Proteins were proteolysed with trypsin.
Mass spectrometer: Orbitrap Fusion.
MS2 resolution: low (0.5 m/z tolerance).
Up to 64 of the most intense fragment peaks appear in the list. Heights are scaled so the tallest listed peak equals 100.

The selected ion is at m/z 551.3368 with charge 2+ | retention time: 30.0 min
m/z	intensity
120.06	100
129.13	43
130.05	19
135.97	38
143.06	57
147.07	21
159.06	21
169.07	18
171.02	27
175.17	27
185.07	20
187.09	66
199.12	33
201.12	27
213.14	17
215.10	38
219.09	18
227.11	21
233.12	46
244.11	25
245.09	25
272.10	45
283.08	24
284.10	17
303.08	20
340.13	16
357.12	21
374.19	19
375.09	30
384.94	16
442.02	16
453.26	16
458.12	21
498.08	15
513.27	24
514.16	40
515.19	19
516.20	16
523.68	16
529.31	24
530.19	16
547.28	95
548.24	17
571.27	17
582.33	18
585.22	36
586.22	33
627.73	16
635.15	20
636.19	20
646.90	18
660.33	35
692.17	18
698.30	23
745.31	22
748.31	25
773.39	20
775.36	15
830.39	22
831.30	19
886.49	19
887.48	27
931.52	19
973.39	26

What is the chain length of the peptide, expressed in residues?
Residues: 11.

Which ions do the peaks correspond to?
* 120.06 = imm F
* 129.13 = y1-H2O
* 143.06 = a2
* 147.07 = y1
* 171.02 = b2
* 244.11 = a3
* 272.10 = b3
* 303.08 = y3
* 442.02 = b5
* 547.28 = y5
* 548.24 = y5+i
* 660.33 = y6
* 773.39 = y7
* 830.39 = y8
* 931.52 = y9

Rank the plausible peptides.
GITGLIPFVGK (very strong)

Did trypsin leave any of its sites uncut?
Count: 0.